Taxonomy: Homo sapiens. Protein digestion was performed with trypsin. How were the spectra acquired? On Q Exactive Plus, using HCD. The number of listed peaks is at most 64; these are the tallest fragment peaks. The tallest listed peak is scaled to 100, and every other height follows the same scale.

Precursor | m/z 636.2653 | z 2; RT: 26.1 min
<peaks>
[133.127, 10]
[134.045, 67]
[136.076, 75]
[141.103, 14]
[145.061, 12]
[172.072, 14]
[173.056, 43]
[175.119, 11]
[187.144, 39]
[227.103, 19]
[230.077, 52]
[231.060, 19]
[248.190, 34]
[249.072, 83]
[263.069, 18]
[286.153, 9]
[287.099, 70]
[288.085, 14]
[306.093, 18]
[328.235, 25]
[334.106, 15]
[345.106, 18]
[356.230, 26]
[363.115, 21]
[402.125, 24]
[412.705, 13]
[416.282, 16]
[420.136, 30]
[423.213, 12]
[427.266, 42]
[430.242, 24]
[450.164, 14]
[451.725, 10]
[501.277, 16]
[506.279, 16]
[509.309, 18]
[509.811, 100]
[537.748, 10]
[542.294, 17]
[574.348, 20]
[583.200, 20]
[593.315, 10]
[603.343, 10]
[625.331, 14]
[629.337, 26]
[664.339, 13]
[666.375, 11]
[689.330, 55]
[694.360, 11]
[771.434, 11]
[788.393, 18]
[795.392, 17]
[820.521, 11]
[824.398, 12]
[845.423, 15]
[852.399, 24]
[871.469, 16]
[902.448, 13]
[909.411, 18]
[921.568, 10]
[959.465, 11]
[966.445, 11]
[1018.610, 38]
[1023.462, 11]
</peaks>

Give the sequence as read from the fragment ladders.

The precursor's neutral mass is 1270.516 Da, given m/z 636.2653 and charge 2+.

y-ion ladder, read starting at the C-terminus, from H2O plus a proton (19.018):
y1 134.045: +115.027 = D
y2 249.072: +115.027 = D
y3 306.093: +57.021 = G
y4 363.115: +57.022 = G
y5 420.136: +57.021 = G
y6 583.200: +163.064 = Y
From the final y ion to the whole peptide (MH+): 688.32 = residues left unassigned

b series, N-terminal residue first, counted from a proton (1.007):
b ion 356.230: +355.223 = residues left unassigned
b ion 427.266: +71.036 = A
b ion 542.294: +115.028 = D
b ion 689.330: +147.036 = M(+15.99)
b ion 852.399: +163.069 = Y
b ion 909.411: +57.012 = G
b ion 966.445: +57.034 = G
b ion 1023.462: +57.017 = G
(MH+ - H2O) less the final b ion: 230.05 = a mass that would fit D + D

These singly charged ions give only part of the sequence: <355.223>ADM[Oxidation]YGGGDD.

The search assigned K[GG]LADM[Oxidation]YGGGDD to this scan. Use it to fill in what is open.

355.223 = K[GG]L (calculated 355.222)
Calculated mass 1270.514 Da; observed 1270.516 Da.

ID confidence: 99%
Fragment ions: 134.045 is y1 | 249.072 is y2 | 306.093 is y3 | 363.115 is y4 | 420.136 is y5 | 583.200 is y6 | 356.230 is b2 | 427.266 is b3 | 542.294 is b4 | 689.330 is b5 | 852.399 is b6 | 909.411 is b7 | 966.445 is b8 | 1023.462 is b9 | 231.060 is y2-H2O | 288.085 is y3-H2O | 345.106 is y4-H2O | 402.125 is y5-H2O | 625.331 is b5-CH4SO | 788.393 is b6-CH4SO | 959.465 is b9-CH4SO | 328.235 is a2 | 824.398 is a6 | 145.061 is internal-GD-CO | 172.072 is internal-GGG | 173.056 is internal-GD | 230.077 is internal-GGD | 263.069 is internal-DM[Oxidation] | 287.099 is internal-GGGD | 334.106 is internal-ADM[Oxidation] | 136.076 is Imm-Y